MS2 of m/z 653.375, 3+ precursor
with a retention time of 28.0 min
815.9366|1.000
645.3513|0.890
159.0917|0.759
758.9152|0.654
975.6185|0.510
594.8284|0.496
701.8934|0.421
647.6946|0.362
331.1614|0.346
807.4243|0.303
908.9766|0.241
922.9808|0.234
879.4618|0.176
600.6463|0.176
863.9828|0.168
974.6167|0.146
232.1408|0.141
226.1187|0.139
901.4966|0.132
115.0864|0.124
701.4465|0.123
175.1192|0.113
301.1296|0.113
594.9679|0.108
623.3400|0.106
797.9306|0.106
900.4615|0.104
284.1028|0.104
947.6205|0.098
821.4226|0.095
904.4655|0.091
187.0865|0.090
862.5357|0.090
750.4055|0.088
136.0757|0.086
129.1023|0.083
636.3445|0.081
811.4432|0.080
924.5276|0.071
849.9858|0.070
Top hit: unidentified

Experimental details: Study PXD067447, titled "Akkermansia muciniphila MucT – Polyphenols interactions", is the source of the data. Organism: Akkermansia muciniphila ATCC BAA-835. Recorded for this sample: strain: MucT (ATCC BAA-835); material: cells; medium: basal medium; treatment: vehicle control; time: 12 h. Cleaved with trypsin. How were the spectra acquired? On Orbitrap Exploris 480, using HCD.